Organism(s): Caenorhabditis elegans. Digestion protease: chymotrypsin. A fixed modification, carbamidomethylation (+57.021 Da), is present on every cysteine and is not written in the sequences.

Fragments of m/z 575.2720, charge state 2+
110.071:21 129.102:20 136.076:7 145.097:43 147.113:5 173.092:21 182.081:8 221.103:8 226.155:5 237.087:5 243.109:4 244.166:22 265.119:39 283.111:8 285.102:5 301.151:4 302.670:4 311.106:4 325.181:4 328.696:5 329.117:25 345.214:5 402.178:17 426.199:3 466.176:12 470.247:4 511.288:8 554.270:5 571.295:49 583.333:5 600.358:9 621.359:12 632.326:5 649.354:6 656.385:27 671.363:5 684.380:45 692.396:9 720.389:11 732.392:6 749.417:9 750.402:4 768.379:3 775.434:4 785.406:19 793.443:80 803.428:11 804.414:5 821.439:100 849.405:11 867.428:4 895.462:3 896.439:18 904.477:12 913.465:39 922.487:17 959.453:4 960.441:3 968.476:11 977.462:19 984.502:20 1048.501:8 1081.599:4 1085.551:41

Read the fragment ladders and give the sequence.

A precursor at m/z 575.2720 with charge 2+ means a neutral mass of 1148.529 Da.

For the y series, read from the C-terminus and start from water plus a proton (19.018):
y1 182.081: +163.063 = Y
y2 329.117: +147.036 = M(+15.99)
y3 466.176: +137.059 = H
y? 849.405: +383.229 = unidentified residues
y? 977.462: +128.057 = Q
y? 1048.501: +71.039 = A
Gap between the last y ion and the whole peptide (MH+): 101.04 = T

b ladder from the N-terminus, baseline proton = 1.007:
b2 173.092: +172.085 = a mass that would fit A + T
b3 301.151: +128.059 = Q
b5 571.295: +270.144 = a mass that would fit N + R
b6 684.380: +113.085 = L/I
b7 821.439: +137.059 = H
b8 968.476: +147.037 = M(+15.99)
Gap from the last b ion to MH+ - H2O: 163.05 = Y

What the steps support is TAQ[gap 270.144]LHM[+15.9949]Y; they leave the rest open. Read L as L or I.

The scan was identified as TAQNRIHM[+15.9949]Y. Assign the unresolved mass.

NR weighs 270.144, for the gap of 270.144.
Calculated mass 1148.540 Da; observed 1148.529 Da.

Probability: 0.90
Assignments:
y1 +Y: 182.08
y2 +M[+15.9949]: 329.12
y3 +H: 466.18
y6 +NRI: 849.41
y7 +Q: 977.46
y8 +A: 1048.50
b2 +TA: 173.09
b3 +Q: 301.15
b5 +NR: 571.30
b6 +I: 684.38
b7 +H: 821.44
b8 +M[+15.9949]: 968.48
y2-CH4SO: 265.12
y2-H2O: 311.11
y3-CH4SO: 402.18
y5-CH4SO: 671.36
y6-CH4SO: 785.41
y7-CH4SO: 913.47
y7-NH3: 960.44
y8-CH4SO: 984.50
b5-NH3: 554.27
b7-H2O: 803.43
b7-NH3: 804.41
b8-CH4SO: 904.48
a2: 145.10
a6: 656.39
a7: 793.44
int(QN): 243.11
int(HM[+15.9949]): 285.10
int(AQNR): 470.25
imm(H): 110.07
imm(Y): 136.08